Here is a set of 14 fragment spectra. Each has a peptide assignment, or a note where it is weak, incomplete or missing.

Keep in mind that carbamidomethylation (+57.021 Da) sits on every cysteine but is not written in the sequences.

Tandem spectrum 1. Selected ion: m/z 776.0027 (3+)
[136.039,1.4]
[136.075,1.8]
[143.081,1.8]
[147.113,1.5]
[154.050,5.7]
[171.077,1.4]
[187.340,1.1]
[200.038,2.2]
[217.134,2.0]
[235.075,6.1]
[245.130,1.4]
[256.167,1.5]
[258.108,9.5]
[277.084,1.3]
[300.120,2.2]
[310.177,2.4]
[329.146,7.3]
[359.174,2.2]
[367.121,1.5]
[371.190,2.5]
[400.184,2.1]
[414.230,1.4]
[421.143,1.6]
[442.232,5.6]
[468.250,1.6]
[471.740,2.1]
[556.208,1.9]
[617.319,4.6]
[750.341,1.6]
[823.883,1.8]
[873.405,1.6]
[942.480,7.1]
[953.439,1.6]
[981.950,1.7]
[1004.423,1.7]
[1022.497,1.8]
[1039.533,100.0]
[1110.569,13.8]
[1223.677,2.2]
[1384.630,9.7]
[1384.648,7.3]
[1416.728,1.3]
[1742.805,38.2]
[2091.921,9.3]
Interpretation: no peptide assigned

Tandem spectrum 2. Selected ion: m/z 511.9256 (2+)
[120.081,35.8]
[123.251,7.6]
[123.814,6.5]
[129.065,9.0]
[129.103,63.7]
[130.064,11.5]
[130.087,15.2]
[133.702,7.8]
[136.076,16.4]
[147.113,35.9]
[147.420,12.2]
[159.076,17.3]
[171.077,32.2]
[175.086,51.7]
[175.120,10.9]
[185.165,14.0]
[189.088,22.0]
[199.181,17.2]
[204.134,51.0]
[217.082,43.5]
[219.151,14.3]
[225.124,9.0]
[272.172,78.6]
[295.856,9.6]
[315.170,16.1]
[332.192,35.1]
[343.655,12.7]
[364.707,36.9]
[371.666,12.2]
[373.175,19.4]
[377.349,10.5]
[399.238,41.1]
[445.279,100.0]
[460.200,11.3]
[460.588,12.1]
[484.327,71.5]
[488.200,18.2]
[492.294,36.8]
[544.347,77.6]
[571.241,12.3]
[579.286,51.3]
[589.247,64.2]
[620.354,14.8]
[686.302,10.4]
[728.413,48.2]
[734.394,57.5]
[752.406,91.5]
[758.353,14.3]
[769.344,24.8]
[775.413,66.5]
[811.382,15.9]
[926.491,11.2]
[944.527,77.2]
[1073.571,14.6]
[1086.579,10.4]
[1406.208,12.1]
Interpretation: unidentified

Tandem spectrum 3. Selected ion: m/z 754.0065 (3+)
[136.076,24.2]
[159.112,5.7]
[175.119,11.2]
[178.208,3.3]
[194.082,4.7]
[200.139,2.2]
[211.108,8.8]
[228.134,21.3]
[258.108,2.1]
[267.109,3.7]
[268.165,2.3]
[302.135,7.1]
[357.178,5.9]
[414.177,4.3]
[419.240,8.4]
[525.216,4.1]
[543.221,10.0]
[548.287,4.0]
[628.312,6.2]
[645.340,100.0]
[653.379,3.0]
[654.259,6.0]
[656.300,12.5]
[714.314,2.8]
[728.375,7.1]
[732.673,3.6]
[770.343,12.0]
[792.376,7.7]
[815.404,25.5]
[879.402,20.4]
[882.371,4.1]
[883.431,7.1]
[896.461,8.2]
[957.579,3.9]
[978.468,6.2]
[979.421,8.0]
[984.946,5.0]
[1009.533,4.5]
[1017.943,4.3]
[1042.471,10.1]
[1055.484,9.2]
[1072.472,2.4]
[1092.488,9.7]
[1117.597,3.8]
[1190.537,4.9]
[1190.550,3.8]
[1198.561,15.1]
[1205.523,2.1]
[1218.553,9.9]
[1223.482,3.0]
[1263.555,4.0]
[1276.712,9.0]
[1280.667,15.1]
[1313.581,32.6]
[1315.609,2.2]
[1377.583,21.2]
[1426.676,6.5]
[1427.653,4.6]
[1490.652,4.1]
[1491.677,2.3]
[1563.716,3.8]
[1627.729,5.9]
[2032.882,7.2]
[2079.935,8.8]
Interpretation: unknown

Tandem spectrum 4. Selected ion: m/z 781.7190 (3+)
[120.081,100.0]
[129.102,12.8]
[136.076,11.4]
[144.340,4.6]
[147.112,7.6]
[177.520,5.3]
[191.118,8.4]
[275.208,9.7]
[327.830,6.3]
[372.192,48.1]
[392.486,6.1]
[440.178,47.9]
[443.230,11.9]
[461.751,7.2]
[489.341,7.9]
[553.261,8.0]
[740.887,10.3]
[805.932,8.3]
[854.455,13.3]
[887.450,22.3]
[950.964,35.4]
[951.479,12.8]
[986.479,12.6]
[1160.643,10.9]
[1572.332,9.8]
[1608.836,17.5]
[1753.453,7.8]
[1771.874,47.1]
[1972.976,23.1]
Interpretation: [-17.0265]-QIFAEYEAM[+15.9949]TGKDIEETIKK, 0.90
Molecular formula: C104H163N23O36S
Bond coverage: 8 of 19
Fragment annotation:
147.112 → y(1)
275.208 → y(2)
489.341 → y(4)
1160.643 → y(10)
1608.836 → y(14)
1771.874 → y(15)
950.964 → y(16)(2+)
986.479 → y(17)(2+)
372.192 → b(3)
443.230 → b(4)
129.102 → y(1)-18
120.081 → imm(F)
136.076 → imm(Y)

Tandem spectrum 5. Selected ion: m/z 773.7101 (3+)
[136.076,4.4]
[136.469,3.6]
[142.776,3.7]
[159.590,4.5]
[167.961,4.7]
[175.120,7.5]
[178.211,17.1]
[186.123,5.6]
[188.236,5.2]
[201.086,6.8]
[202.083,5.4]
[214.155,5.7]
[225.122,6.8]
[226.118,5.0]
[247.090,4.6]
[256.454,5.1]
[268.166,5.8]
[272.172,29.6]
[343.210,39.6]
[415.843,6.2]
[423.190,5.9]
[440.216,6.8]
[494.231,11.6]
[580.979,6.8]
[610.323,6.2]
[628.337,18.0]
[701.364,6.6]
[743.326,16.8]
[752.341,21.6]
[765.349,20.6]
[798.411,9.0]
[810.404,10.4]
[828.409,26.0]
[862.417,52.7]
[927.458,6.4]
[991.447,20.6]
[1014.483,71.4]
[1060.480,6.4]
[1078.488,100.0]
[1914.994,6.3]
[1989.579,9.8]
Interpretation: QLESAVAEISNVSEGEM[+15.9949]SVAPR, 0.90
Molecular formula: C95H159N27O38S
Bond coverage: 8 of 21
Fragment annotation:
175.120 → y(1)
272.172 → y(2)
343.210 → y(3)
862.417 → y(8)
991.447 → y(9)
1078.488 → y(10)
628.337 → b(6)
828.409 → b(8)
798.411 → y(8)-64
423.190 → y(8)-17(2+)
927.458 → y(9)-64
1014.483 → y(10)-64
1060.480 → y(10)-18
225.122 → b(2)-17
440.216 → b(4)-18
610.323 → b(6)-18
810.404 → b(8)-18
214.155 → a(2)
201.086 → int. AE
202.083 → int. SN
268.166 → int. VAP

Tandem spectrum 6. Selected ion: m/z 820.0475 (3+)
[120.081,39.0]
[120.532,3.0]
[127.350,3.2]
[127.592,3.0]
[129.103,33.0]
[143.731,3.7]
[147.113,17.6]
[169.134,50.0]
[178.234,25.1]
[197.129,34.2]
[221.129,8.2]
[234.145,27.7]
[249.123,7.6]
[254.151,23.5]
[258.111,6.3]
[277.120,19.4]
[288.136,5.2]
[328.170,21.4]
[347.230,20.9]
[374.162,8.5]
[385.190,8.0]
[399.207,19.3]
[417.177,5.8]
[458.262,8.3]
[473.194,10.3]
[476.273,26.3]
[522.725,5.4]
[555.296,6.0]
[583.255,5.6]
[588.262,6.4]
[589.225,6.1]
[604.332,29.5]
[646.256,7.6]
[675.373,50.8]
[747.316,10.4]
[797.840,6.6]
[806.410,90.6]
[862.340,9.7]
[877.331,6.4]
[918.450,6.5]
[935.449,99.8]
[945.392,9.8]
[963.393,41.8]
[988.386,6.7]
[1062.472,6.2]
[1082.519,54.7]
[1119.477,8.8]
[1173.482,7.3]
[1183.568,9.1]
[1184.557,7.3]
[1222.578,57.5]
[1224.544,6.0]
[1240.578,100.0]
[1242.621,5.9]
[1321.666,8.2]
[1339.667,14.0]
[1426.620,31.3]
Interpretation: GVPVMASNM[+15.9949]DTVGTFEMAQELSK, 0.85; else GVPVM[+15.9949]ASNMDTVGTFEMAQELSK, 0.10
Molecular formula: C103H168N26O37S3
Bond coverage: 14 of 22
Fragment annotation for the leading candidate:
147.113 → y(1)
234.145 → y(2)
347.230 → y(3)
476.273 → y(4)
604.332 → y(5)
675.373 → y(6)
806.410 → y(7)
935.449 → y(8)
1082.519 → y(9)
1183.568 → y(10)
1240.578 → y(11)
1339.667 → y(12)
254.151 → b(3)
555.296 → b(6)
1119.477 → b(11)
458.262 → y(4)-18
1222.578 → y(11)-18
129.103 → a(2)
169.134 → int. VP-28
197.129 → int. VP
221.129 → int. TF-28
249.123 → int. TF
258.111 → int. QE
277.120 → int. FE
328.170 → int. PVM
399.207 → int. PVMA
120.081 → imm(F)

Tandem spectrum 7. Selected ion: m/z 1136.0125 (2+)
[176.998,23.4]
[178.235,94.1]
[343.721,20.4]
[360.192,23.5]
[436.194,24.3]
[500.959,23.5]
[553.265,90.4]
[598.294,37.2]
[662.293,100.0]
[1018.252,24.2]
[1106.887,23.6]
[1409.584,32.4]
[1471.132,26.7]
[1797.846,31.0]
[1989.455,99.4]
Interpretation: [-17.0265]-QVLDNPLVQQMMNDPENM[+15.9949]R, 0.60
Fragment annotation:
436.194 → y(3)
662.293 → y(5)
1409.584 → y(11)
553.265 → b(5)
598.294 → y(5)-64

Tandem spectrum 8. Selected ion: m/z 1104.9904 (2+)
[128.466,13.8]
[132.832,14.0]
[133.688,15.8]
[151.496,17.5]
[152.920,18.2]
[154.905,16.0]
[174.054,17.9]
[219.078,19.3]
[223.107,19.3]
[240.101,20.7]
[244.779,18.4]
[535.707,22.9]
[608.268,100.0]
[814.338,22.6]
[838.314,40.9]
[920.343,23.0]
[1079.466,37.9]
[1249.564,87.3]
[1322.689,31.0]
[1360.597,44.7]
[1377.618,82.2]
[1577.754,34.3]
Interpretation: DMQQETVQGLQIDDGGGMMR, 0.90
Molecular formula: C87H145N27O34S3
Bond coverage: 6 of 19
Fragment annotation:
608.268 → y(6)
838.314 → y(8)
1079.466 → y(10)
1249.564 → y(12)
1377.618 → y(13)
1577.754 → y(15)
1360.597 → y(13)-17
814.338 → b(7)-18
219.078 → a(2)

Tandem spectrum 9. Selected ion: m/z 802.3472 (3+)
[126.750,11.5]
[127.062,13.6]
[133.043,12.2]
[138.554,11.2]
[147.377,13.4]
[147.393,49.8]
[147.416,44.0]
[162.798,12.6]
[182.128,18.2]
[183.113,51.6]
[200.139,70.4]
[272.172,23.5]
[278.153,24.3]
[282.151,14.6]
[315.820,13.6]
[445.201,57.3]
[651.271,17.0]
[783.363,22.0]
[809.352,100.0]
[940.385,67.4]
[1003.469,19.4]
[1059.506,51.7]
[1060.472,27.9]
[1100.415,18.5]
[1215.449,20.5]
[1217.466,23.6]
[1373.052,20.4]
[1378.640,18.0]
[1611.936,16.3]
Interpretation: QVAENNHNLGIDCMGTGSNDMK, 0.90
Molecular formula: C94H153N31O37S3
Bond coverage: 6 of 21
Fragment annotation:
278.153 → y(2)
651.271 → y(6)
809.352 → y(8)
940.385 → y(9)
1100.415 → y(10)
1215.449 → y(11)
445.201 → b(8)-18(2+)
1003.469 → b(9)-17
1059.506 → b(10)-18
1060.472 → b(10)-17
200.139 → a(2)
133.043 → imm(C(cam))

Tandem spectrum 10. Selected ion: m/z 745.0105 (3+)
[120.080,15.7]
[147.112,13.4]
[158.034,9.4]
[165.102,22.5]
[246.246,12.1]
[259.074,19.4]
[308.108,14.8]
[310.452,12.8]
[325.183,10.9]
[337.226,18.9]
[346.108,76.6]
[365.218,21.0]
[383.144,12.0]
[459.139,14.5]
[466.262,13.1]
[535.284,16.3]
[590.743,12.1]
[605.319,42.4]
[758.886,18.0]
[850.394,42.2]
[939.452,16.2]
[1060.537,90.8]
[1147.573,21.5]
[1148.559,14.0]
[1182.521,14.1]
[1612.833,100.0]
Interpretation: [-17.0265]-QM[+15.9949]SMGSPPGLTSPLNMSIEEK, 0.90
Molecular formula: C93H153N23O34S3
Bond coverage: 8 of 20
Fragment annotation:
147.112 → y(1)
605.319 → y(5)
850.394 → y(7)
1060.537 → y(9)
1147.573 → y(10)
1612.833 → y(15)
259.074 → b(2)
346.108 → b(3)
459.139 → b(4)-18
365.218 → int. PPGL

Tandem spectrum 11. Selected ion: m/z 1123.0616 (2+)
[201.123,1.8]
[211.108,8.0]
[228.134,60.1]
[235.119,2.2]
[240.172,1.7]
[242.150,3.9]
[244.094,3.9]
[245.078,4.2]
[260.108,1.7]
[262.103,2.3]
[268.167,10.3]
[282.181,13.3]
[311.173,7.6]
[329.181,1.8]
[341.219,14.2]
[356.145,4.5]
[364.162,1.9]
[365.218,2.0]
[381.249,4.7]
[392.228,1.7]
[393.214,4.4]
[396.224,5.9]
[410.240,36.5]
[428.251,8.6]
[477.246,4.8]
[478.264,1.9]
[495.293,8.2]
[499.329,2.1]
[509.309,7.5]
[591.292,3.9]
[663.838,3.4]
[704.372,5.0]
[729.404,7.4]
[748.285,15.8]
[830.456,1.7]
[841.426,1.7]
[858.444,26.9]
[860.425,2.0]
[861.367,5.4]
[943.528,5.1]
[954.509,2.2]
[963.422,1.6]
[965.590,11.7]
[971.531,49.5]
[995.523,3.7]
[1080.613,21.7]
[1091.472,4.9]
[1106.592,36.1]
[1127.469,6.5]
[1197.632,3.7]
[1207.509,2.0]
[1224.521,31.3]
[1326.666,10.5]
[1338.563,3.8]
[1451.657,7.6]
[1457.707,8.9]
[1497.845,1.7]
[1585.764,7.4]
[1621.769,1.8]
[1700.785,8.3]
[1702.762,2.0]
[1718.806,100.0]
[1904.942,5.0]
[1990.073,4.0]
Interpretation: VQLSVPGILNPHELPEEMQD, 0.99
Molecular formula: C98H157N25O33S
Bond coverage: 12 of 19
Fragment annotation:
262.103 → y(2)
748.285 → y(6)
861.367 → y(7)
1127.469 → y(9)
1224.521 → y(10)
1338.563 → y(11)
1451.657 → y(12)
1621.769 → y(14)
1718.806 → y(15)
228.134 → b(2)
341.219 → b(3)
428.251 → b(4)
1497.845 → b(14)
244.094 → y(2)-18
245.078 → y(2)-17
1700.785 → y(15)-18
211.108 → b(2)-17
410.240 → b(4)-18
509.309 → b(5)-18
201.123 → int. LS
235.119 → int. PH
242.150 → int. QL
260.108 → int. MQ
268.167 → int. PGI
311.173 → int. QLS-18
329.181 → int. QLS
356.145 → int. PEE
364.162 → int. PHE
381.249 → int. PGIL
477.246 → int. PHEL
495.293 → int. PGILN

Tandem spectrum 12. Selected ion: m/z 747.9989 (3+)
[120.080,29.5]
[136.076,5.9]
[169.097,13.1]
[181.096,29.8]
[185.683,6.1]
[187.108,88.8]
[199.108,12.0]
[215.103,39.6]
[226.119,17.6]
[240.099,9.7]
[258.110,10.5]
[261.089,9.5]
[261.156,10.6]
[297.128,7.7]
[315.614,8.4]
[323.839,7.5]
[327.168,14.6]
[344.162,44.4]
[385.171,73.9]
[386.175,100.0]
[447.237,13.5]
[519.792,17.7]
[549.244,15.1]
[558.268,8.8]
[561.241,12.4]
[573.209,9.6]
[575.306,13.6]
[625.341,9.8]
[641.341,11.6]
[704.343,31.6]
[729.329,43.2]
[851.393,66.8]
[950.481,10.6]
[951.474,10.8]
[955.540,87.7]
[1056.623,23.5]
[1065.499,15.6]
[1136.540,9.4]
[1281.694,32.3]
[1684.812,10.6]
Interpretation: DVLGMEQGEM[+15.9949]ADVFEQWNK, 0.50; else DVLGM[+15.9949]EQGEMADVFEQWNK, 0.40
Fragment annotation for the leading candidate:
261.156 → y(2)
447.237 → y(3)
704.343 → y(5)
851.393 → y(6)
950.481 → y(7)
1065.499 → y(8)
1136.540 → y(9)
215.103 → b(2)
558.268 → y(4)-17
344.162 → y(5)-17(2+)
187.108 → a(2)
120.080 → imm(F)

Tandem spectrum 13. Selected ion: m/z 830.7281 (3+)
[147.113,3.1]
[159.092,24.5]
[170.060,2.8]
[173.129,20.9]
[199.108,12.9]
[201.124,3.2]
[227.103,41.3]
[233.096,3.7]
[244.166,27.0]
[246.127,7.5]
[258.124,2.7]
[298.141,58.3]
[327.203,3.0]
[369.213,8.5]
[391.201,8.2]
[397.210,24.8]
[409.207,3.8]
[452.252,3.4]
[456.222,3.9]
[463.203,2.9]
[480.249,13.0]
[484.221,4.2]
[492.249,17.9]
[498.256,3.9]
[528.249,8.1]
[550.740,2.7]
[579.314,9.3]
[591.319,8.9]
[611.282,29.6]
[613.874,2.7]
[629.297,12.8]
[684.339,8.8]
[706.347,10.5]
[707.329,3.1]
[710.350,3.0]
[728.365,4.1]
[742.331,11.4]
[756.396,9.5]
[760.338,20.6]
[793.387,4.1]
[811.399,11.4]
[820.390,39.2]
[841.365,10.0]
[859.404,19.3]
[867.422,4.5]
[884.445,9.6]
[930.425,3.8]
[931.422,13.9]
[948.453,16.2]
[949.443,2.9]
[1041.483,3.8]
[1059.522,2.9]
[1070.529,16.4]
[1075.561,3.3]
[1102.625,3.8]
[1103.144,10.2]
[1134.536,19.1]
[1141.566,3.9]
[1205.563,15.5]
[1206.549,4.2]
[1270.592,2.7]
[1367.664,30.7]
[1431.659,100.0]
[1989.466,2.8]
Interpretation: SLPEAVMTMVPEAWQNDVTM[+15.9949]PK, 0.99
Molecular formula: C108H172N26O35S3
Bond coverage: 14 of 21
Fragment annotation:
147.113 → y(1)
244.166 → y(2)
391.201 → y(3)
492.249 → y(4)
591.319 → y(5)
706.347 → y(6)
820.390 → y(7)
948.453 → y(8)
1134.536 → y(9)
1205.563 → y(10)
1431.659 → y(12)
201.124 → b(2)
498.256 → b(5)
728.365 → b(7)
1059.522 → b(10)
327.203 → y(3)-64
884.445 → y(8)-64
931.422 → y(8)-17
1070.529 → y(9)-64
1141.566 → y(10)-64
1367.664 → y(12)-64
707.329 → y(12)-18(2+)
409.207 → b(4)-18
480.249 → b(5)-18
579.314 → b(6)-18
710.350 → b(7)-18
811.399 → b(8)-18
173.129 → a(2)
199.108 → int. PE-28
227.103 → int. PE
233.096 → int. MT
258.124 → int. AW
298.141 → int. PEA
397.210 → int. PEAV
463.203 → int. VMTM
484.221 → int. PEAW
528.249 → int. PEAVM
629.297 → int. PEAVMT
159.092 → imm(W)

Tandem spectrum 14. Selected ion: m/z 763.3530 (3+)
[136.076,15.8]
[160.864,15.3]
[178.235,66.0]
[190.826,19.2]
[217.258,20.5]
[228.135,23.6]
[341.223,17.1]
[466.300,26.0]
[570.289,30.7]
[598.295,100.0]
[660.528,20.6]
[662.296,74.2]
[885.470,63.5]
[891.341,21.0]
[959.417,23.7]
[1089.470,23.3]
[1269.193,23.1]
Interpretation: QVLDNPLVQQMMNDPENM[+15.9949]R, 0.55
Fragment annotation:
662.296 → y(5)
228.135 → b(2)
341.223 → b(3)
570.289 → b(5)
598.295 → y(5)-64

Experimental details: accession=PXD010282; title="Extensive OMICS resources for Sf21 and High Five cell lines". Species in the dataset: Spodoptera frugiperda and Trichoplusia ni. Protease: trypsin. Processing: isotope clusters collapsed and converted to charge 1; other peaks left as measured.